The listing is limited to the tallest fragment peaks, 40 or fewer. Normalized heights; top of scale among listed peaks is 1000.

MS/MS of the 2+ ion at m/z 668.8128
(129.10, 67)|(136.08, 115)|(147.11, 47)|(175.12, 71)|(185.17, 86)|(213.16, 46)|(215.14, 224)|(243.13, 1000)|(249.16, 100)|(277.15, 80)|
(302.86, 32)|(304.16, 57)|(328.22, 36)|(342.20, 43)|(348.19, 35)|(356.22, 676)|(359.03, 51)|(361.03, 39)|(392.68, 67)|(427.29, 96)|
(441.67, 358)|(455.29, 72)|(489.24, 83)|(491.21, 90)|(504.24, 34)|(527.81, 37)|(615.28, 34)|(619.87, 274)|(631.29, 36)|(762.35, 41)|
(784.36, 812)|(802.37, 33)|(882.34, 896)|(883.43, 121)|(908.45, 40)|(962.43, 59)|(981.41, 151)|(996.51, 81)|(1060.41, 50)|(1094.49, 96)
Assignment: LEIVPNS[Phospho]AEER (99%)
PTMs: phosphorylation on S7
Formula: C53H90N15O23P
Monoisotopic mass: 1335.6072 Da
Intensity explained: 80%
From protein: Alpha-S1-casein (CSN1S1, P02662)
Taxon: Bos taurus
Precursor neutral mass: 1335.611 Da
Peptide ends: one end was not made by the enzyme
Residues the ladder does not order: L1-E2, P5-S7, A8-E9
Identified fragments: y_1 (175.12), internal-IV-CO (185.17), internal-IV (213.16), a_2 (215.14), b_2 (243.13), y_2 (304.16), a_3 (328.22), internal-EIV (342.20), b_3 (356.22), y_7-H3PO4²⁺ (392.68), a_4 (427.29), y_7²⁺ (441.67), b_4 (455.29), y_8²⁺ (491.21), y_4 (504.24), y_7-H3PO4 (784.36), y_7 (882.34), y_8-H3PO4 (883.43), y_8 (981.41), y_9-H3PO4 (996.51), y_9 (1094.49)

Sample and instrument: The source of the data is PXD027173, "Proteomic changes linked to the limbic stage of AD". The material is from Homo sapiens. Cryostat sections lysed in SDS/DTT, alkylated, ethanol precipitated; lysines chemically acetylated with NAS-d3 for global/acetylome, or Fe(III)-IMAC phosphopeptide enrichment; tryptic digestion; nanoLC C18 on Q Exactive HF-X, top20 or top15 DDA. The sample: material: brain tissue, entorhinal cortex; clinical group: Alzheimer's disease (Braak stage III-IV); extract: Fe(III)-IMAC phosphopeptide enrichment. The proteins underwent trypsin digestion. The peptide ions were fragmented by HCD.